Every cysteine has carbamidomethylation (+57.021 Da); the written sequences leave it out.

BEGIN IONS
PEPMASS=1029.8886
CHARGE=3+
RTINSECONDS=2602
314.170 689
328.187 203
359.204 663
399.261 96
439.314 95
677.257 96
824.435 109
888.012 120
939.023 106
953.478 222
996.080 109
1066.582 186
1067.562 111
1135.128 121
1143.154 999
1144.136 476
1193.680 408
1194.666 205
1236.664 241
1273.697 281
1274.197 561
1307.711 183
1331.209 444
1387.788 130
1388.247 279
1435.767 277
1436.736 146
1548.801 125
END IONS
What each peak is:
m/z 359.204: y3 +PSR
m/z 824.435: y7
m/z 953.478: y8 +E
m/z 1236.664: y11 +GLL
m/z 1307.711: y12 +A
m/z 1435.767: y13 +Q
m/z 888.012: y16^2 +LLL
m/z 1143.154: y21^2
m/z 1193.680: y22^2 +T
m/z 1273.697: y23^2 +C
m/z 1331.209: y24^2 +D
m/z 314.170: b3 +VDV
m/z 328.187: internal DVL
m/z 1274.197: y23^2 isotope
First choice: VDVLDCTPAQLTLLLQAGLLEQTHVPSR
Chance of being right: 90%
Runners-up: none close
Modifications: only the fixed ones
Molecular formula: C135H227N37O43S
Theoretical neutral mass: 3086.6434 Da
Intensity explained: 70%
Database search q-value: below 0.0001

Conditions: The material is from Myxococcus xanthus. Cells with biotin 100 µM and cephalexin 35 µg/ml for 4 h; RIPA lysis, streptavidin bead enrichment, on-bead trypsin digest, C18 desalting; nanoLC C18 40 min gradient, Orbitrap Exploris 480, data-dependent acquisition. Sample details: material: cells; treatment: biotin 100 µM and cephalexin 35 µg/ml; time: 4 h; medium: 1% CTT liquid medium; extract: streptavidin enrichment of biotinylated proteins, on-bead tryptic digest. Cleavage enzyme: trypsin. The instrument in this experiment was Orbitrap Exploris 480; ions were fragmented by HCD.